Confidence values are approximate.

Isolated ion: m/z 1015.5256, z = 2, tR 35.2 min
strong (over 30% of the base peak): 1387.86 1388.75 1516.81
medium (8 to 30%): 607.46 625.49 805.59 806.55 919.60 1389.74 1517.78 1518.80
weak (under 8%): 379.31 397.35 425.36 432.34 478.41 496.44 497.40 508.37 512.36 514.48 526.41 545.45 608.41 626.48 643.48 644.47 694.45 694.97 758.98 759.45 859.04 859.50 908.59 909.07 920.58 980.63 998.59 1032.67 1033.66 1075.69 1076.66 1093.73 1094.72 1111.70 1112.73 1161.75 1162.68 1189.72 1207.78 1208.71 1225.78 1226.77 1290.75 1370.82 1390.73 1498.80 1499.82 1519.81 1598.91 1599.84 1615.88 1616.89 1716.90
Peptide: LTVTVEPEELNPYLDAAR (confident)
PTMs: none
Precursor mass error: -0.1 ppm
Explained intensity: 81%
Bonds covered: 12 of 17
From protein: Trigger factor (tig, B7GSV7)
Protein positions: 15-32
Precursor neutral mass: 2029.037 Da
Interpreted peaks: {"b4-H2O": 397.35, "y4": 432.34, "b5-H2O": 496.44, "b5-H2O iso1": 497.40, "b5": 514.48, "y5": 545.45, "b6-H2O": 625.49, "b6": 643.48, "b6 iso1": 644.47, "y12^2": 694.45, "y7": 805.59, "y7 iso1": 806.55, "y15^2": 859.04, "y16^2": 908.59, "y8": 919.60, "y8 iso1": 920.58, "b9-H2O": 980.63, "b9": 998.59, "y9": 1032.67, "y9 iso1": 1033.66, "b10-H2O": 1093.73, "b10": 1111.70, "b10 iso1": 1112.73, "y10": 1161.75, "y10 iso1": 1162.68, "b11-H2O": 1207.78, "b11": 1225.78, "b11 iso1": 1226.77, "y11": 1290.75, "y12": 1387.86, "y12 iso1": 1388.75, "y13-H2O": 1498.80, "y13": 1516.81, "y13 iso1": 1517.78, "y14": 1615.88, "y14 iso1": 1616.89}

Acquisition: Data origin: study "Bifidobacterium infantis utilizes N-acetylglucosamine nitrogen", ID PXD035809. The study covers Bifidobacterium longum subsp. infantis and Bifidobacterium longum subsp. infantis ATCC 15697 = JCM 1222 = DSM 20088. Recorded for this sample: strain: ATCC 15697 (UMA 272); material: cells; medium: modified MRS with L-cysteine 0.03% only; time: mid-exponential phase. Peptides were produced with trypsin as the protease. Which instrument? Orbitrap Fusion. Fragment masses are of low resolution, good to about 0.5 m/z.